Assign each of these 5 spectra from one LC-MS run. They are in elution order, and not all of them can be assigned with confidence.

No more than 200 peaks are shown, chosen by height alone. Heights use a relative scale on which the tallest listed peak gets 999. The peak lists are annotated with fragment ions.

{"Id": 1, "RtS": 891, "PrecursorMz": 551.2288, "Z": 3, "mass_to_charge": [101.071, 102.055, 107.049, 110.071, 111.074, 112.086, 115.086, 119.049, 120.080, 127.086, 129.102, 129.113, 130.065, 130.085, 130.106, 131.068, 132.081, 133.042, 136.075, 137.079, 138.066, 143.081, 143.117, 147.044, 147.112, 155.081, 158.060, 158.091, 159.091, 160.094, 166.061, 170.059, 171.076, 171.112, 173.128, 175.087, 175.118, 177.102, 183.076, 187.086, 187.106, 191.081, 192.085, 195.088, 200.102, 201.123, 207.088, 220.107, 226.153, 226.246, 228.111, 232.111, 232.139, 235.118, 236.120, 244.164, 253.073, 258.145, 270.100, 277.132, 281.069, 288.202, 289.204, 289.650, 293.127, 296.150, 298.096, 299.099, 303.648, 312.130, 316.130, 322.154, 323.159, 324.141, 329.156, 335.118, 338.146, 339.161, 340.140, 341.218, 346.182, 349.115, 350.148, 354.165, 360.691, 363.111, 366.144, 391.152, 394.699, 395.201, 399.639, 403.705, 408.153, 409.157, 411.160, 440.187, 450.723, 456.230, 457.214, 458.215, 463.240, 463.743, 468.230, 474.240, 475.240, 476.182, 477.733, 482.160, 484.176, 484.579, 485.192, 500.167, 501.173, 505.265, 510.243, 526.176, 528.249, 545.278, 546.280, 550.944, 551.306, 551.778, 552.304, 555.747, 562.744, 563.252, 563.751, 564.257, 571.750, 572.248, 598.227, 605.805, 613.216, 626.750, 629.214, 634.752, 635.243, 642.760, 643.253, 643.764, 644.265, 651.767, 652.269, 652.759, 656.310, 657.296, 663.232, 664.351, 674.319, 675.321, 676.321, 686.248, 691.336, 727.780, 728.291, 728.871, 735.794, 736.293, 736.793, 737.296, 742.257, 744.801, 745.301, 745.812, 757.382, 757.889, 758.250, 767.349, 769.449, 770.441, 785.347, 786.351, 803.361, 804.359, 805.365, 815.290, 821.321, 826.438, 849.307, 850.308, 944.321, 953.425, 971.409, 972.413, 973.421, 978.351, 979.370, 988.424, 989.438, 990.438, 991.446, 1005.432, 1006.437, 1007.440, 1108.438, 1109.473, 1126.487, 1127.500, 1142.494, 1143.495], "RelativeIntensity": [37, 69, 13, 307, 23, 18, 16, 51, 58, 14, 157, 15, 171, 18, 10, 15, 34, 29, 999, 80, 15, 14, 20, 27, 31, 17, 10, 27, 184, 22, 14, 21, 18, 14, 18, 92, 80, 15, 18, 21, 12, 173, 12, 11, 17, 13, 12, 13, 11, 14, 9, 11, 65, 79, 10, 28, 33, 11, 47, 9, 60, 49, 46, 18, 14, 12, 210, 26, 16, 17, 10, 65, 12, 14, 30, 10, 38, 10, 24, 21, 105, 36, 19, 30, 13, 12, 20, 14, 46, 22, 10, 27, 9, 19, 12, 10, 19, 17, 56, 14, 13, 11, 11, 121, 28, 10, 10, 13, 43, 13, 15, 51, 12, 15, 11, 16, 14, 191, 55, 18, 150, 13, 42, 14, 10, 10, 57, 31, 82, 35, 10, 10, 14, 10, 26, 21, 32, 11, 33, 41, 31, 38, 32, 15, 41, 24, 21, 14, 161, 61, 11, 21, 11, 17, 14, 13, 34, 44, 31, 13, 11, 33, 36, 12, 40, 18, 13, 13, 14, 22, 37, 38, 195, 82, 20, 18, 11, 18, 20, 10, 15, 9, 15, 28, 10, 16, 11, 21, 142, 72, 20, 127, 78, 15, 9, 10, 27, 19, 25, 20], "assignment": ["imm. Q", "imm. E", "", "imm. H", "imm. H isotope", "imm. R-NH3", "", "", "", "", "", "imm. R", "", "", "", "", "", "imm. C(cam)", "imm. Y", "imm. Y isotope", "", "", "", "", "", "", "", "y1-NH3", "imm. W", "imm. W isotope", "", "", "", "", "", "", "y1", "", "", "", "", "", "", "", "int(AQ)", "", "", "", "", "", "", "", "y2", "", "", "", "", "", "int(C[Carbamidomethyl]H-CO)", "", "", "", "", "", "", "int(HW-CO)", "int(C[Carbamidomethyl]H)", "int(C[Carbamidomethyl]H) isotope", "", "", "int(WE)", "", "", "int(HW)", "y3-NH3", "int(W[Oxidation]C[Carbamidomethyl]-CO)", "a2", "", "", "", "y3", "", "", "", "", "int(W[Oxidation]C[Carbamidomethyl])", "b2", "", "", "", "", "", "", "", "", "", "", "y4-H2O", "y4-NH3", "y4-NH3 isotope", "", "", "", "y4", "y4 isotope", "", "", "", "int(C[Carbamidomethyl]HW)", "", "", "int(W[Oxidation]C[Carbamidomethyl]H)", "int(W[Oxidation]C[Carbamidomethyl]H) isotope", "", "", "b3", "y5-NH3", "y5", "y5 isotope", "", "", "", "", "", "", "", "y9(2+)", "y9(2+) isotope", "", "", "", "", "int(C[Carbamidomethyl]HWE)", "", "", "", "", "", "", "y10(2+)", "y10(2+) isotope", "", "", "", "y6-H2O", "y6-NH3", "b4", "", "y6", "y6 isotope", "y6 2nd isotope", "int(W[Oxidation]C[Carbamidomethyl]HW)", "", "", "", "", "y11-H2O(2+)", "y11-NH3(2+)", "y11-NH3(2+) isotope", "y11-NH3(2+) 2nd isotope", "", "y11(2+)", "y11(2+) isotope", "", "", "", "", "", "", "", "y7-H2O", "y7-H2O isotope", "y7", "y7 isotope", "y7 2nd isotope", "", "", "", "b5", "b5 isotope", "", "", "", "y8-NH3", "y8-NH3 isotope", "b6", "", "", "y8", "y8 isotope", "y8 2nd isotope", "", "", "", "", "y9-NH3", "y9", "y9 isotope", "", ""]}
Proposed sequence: YW[Oxidation]C[Carbamidomethyl]HWEEAQNGR
P(correct): 0.70

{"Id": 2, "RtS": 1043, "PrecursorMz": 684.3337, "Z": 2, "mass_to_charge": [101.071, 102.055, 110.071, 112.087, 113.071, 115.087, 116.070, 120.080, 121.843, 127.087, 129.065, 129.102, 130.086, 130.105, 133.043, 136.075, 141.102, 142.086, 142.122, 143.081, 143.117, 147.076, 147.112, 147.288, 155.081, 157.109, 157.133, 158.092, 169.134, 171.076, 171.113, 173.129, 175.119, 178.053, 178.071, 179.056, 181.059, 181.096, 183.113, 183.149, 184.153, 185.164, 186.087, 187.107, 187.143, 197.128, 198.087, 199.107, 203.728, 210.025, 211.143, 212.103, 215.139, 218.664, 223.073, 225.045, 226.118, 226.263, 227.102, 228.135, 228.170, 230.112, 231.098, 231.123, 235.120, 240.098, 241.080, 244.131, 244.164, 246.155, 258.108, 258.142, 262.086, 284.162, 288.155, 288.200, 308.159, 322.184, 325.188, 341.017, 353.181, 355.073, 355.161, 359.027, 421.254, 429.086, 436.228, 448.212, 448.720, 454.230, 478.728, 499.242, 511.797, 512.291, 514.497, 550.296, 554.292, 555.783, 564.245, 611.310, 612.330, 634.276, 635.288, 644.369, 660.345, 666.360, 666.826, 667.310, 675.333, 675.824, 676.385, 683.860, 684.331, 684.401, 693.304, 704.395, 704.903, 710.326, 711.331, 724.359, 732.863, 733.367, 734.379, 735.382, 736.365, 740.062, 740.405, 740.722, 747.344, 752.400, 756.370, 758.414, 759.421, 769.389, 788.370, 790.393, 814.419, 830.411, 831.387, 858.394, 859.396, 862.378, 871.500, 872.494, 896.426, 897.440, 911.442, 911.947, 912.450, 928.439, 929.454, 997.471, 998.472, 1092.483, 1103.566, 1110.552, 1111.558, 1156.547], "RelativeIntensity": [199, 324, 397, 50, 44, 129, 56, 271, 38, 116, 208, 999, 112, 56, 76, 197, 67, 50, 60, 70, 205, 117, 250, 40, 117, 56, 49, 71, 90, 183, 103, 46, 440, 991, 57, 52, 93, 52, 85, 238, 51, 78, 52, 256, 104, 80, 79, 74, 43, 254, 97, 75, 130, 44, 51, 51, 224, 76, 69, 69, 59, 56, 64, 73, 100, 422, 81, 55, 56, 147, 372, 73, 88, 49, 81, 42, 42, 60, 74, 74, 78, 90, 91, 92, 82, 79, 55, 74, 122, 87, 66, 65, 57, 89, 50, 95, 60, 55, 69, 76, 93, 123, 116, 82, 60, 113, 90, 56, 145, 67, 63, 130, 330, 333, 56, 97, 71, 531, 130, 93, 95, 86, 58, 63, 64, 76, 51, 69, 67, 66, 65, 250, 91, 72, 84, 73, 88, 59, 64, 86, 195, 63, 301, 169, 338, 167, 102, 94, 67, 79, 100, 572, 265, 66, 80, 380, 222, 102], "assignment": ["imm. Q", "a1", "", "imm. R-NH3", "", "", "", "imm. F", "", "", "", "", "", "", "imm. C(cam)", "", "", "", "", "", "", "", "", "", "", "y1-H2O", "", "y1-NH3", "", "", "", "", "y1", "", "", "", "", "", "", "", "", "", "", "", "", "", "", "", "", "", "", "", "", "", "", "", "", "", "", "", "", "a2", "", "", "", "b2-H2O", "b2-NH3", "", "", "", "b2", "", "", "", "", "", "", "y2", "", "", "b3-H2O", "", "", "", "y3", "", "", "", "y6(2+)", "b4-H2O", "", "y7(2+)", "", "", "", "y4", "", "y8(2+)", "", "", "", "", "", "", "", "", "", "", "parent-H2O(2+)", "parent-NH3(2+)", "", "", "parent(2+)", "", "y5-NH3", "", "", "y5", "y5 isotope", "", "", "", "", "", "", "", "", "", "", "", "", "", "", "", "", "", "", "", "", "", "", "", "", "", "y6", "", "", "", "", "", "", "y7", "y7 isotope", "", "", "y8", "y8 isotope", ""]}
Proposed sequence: EQLTK[Carboxymethyl]C[Carbamidomethyl]EVFR
P(correct): 0.75

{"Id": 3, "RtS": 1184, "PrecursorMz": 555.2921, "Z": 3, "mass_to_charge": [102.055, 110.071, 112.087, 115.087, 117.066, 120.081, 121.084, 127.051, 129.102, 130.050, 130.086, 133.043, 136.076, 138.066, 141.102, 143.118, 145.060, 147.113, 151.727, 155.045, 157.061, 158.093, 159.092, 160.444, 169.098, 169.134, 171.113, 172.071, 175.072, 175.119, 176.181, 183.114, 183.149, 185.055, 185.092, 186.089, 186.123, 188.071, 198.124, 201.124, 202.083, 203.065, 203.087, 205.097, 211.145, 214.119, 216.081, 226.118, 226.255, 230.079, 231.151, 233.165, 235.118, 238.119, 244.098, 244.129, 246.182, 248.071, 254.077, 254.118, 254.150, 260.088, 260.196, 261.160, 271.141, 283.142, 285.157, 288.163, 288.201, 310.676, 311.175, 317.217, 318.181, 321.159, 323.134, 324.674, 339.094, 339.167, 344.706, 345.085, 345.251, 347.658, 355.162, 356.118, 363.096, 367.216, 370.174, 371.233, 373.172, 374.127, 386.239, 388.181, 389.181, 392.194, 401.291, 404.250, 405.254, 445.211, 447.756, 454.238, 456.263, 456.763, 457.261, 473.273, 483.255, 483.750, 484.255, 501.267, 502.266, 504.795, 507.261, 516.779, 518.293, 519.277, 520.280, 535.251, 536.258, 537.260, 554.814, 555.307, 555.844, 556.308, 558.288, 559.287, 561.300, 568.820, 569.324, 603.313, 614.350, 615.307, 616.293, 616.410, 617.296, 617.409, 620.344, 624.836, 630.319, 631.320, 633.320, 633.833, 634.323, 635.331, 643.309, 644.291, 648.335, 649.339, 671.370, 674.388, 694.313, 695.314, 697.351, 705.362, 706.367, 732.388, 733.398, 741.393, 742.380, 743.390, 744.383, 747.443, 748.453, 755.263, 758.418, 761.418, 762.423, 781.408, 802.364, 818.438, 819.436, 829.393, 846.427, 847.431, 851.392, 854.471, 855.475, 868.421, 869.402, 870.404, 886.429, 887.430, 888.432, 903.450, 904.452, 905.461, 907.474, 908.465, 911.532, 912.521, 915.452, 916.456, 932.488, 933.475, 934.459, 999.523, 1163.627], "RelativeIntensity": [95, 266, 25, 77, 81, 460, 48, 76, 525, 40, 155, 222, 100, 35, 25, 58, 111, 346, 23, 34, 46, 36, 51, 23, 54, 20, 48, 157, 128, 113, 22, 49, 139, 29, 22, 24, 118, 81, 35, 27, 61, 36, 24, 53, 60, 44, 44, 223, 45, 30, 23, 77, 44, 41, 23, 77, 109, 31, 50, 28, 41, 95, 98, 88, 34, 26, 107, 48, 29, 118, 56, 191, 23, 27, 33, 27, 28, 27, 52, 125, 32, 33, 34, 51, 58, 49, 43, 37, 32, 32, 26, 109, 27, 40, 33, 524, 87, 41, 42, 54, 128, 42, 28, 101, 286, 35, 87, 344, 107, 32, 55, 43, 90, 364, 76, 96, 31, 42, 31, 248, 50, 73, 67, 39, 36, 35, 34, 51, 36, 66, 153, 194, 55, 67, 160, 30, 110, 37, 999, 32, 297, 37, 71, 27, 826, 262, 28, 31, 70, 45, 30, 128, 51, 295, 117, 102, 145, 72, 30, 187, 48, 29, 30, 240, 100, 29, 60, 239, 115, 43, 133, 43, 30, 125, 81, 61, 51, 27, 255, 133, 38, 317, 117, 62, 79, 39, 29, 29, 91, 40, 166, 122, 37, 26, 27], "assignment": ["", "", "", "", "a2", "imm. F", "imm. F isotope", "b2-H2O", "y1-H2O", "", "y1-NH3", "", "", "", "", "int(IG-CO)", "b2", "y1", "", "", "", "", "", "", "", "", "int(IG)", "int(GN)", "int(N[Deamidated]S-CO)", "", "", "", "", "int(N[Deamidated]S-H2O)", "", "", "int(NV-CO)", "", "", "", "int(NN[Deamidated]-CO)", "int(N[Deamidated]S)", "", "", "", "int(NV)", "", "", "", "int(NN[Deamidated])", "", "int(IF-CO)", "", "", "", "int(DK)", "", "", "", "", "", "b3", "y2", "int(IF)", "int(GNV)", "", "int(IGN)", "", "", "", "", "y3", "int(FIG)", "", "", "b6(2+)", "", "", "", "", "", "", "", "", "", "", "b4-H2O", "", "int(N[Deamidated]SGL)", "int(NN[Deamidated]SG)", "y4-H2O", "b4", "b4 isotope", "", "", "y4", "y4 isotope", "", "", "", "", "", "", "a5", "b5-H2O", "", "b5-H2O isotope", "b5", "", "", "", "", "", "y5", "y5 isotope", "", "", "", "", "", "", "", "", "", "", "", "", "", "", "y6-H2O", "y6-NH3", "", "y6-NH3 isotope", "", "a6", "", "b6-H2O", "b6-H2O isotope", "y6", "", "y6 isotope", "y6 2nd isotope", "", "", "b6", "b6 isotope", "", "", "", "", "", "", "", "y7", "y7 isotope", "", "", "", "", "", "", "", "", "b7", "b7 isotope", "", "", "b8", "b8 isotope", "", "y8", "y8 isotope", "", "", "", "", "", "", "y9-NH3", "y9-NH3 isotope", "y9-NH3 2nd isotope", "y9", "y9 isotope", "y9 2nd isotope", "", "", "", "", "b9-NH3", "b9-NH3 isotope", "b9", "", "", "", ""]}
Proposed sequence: SGDKIFIGNVNN[Deamidated]SGLK
P(correct): 0.70
Alternative assignments: SGDKIFIGNVN[Deamidated]NSGLK (0.30)
The peaks do not settle the modification site.

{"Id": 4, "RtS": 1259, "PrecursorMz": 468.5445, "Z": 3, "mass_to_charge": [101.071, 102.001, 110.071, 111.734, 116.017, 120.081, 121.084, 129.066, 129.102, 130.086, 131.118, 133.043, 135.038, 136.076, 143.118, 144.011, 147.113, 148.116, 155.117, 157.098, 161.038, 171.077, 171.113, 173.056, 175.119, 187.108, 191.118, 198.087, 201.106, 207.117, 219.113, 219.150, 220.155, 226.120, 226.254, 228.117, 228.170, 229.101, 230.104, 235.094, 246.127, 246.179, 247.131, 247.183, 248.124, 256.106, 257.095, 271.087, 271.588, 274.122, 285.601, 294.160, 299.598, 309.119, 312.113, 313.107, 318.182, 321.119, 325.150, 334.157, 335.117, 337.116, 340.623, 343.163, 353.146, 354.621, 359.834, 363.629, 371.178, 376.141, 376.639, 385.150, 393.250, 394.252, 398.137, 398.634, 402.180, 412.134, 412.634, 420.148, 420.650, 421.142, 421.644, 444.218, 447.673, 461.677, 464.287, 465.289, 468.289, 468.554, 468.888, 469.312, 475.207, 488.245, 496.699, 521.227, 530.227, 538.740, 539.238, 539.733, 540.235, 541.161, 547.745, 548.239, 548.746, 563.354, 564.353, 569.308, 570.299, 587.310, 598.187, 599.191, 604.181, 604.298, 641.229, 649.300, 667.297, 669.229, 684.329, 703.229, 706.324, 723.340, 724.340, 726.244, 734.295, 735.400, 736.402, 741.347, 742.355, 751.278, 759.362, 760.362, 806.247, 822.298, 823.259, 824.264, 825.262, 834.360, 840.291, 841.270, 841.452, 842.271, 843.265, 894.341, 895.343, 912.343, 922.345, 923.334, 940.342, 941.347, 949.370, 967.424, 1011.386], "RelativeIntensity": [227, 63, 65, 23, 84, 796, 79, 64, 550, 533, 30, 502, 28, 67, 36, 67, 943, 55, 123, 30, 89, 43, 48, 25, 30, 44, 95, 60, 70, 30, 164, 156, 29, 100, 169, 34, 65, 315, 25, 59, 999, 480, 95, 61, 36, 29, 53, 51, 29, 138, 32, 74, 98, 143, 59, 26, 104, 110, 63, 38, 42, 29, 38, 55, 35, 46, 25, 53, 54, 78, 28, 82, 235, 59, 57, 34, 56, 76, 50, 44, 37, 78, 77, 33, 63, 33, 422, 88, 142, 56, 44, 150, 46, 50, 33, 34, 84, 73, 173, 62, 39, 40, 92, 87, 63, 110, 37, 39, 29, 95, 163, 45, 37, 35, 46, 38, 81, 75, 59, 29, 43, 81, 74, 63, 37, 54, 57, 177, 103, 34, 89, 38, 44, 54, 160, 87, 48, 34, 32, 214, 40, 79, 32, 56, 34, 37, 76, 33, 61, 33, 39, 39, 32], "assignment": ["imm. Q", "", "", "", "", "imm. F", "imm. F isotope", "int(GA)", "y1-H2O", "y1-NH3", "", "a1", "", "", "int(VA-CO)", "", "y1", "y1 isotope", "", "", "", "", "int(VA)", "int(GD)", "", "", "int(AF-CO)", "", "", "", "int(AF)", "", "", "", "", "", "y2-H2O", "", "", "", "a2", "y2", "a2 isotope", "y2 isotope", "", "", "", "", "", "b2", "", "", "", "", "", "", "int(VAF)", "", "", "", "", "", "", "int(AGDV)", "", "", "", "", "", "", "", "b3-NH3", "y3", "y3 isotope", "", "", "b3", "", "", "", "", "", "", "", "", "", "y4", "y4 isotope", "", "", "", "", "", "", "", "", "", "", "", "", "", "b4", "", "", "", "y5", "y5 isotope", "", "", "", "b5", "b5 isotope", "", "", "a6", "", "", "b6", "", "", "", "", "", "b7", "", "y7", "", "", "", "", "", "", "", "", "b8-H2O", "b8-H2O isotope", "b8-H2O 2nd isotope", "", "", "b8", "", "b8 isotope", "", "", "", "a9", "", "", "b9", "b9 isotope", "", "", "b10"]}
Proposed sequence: C[Carbamidomethyl]LQDGAGDVAFVK + an aluminium ion in place of three protons (+23.958 Da) (site open)
P(correct): 0.90

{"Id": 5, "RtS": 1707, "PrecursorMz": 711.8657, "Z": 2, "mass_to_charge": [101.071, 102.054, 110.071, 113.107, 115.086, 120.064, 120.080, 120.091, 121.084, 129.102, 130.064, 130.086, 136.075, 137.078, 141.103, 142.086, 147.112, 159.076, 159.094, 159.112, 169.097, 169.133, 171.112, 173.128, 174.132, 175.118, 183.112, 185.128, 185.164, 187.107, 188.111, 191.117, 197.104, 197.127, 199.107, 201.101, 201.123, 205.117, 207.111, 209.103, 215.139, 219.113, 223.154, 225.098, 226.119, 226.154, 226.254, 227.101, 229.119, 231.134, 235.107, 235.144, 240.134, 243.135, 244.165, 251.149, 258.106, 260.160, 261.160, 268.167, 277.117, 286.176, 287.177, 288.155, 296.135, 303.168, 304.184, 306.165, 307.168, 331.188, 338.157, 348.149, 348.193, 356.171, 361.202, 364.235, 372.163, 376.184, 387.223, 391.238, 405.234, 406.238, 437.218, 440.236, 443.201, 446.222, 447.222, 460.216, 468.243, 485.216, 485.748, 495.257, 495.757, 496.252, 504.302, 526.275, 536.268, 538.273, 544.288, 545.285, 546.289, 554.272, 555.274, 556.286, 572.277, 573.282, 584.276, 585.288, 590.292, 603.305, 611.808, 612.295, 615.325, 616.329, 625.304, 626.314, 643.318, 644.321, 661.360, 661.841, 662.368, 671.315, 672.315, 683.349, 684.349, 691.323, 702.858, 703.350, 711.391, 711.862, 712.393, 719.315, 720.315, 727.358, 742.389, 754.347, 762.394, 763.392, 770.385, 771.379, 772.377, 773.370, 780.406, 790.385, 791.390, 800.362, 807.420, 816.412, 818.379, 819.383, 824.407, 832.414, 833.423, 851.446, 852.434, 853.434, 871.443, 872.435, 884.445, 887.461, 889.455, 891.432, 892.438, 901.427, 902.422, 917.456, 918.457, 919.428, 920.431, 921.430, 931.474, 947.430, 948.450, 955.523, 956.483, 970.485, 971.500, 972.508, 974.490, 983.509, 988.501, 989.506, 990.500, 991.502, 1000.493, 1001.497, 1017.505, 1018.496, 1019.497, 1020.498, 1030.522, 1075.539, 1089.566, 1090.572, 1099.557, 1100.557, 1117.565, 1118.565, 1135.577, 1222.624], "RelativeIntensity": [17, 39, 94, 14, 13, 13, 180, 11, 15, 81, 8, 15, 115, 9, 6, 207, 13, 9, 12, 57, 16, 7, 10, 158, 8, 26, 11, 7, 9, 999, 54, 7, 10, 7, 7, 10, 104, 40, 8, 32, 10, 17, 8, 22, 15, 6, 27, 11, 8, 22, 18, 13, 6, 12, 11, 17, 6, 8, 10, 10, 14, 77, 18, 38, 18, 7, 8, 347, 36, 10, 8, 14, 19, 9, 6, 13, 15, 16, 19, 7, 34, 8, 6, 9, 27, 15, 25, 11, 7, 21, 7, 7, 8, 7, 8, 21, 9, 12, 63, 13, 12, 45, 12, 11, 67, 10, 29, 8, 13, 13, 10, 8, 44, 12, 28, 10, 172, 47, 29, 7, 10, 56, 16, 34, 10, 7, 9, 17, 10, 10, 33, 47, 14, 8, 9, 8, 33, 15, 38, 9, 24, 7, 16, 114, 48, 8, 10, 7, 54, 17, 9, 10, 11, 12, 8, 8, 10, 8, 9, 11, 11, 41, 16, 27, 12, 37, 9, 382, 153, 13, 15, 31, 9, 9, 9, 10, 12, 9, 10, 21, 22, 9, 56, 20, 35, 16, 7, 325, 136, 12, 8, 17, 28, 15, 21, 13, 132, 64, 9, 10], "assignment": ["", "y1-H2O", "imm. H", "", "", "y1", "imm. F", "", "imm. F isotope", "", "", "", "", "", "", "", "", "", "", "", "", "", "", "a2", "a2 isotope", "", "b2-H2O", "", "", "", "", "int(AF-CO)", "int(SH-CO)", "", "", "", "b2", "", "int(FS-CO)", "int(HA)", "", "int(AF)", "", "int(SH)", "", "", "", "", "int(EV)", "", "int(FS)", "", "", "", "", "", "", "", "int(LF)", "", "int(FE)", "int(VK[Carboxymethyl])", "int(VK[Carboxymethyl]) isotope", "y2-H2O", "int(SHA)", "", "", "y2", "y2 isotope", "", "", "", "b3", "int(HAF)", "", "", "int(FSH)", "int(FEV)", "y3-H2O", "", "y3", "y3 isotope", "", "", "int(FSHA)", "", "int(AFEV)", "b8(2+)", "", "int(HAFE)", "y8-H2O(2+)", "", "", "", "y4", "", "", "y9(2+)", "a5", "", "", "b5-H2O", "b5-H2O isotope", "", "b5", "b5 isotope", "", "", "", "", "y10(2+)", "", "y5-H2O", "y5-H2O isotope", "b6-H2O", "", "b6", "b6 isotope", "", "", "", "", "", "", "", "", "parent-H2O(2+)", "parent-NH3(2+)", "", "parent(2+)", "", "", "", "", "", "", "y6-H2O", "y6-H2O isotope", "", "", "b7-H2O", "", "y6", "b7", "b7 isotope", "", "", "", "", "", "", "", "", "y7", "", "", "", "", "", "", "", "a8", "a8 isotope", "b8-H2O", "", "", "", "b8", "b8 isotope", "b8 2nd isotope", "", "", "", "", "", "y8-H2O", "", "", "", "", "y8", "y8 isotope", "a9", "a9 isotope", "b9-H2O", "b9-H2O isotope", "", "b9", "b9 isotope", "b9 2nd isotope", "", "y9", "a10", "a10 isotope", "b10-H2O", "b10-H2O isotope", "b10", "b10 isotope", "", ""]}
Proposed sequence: SLFSHAFEVVK[Carboxymethyl]T
P(correct): 0.75

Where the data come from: Peptides were generated by digestion with trypsin. Instrument used: Orbitrap Exploris 480.